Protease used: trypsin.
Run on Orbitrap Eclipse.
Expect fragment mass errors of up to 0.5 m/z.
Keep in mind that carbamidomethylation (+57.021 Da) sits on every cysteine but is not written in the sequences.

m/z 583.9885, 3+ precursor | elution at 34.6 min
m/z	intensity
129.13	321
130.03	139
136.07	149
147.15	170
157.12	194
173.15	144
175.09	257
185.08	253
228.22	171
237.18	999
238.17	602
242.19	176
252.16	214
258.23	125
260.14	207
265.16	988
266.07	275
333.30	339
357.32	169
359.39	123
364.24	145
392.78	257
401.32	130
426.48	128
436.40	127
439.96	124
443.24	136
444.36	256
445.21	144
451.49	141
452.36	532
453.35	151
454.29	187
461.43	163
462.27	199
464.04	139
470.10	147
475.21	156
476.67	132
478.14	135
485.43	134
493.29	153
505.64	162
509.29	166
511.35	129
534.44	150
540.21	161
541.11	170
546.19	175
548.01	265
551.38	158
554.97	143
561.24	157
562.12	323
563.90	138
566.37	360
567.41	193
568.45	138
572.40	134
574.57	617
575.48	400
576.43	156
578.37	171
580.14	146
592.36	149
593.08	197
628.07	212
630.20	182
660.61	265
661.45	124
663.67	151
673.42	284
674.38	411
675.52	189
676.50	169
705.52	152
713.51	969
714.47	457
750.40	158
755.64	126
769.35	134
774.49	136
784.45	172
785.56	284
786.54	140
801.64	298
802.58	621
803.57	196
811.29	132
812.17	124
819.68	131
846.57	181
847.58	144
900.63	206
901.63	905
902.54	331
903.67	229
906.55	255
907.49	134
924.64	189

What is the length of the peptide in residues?
It contains 17 residues.

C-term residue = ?
Lysine, i.e. K.

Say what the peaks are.
147.15: y(1) | 260.14: y(2) | 713.51: y(6) | 593.08: y(11)^2+ | 252.16: b(2) | 509.29: b(5) | 566.37: b(6) | 750.40: b(8) | 802.58: b(16)^2+ | 129.13: y(1)-18 | 714.47: y(6) M+1

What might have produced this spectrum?
NHTGVGPSSSIPLKDLK 0.98

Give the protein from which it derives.
Casein kinase I (TGME49_289320, A0A125YW65), residues 9 to 25.

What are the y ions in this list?
y1, y2, y6 and y11.

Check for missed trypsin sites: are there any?
The chain stayed uncut after K14, which makes 1.

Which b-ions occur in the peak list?
b2, b5, b6, b8 and b16.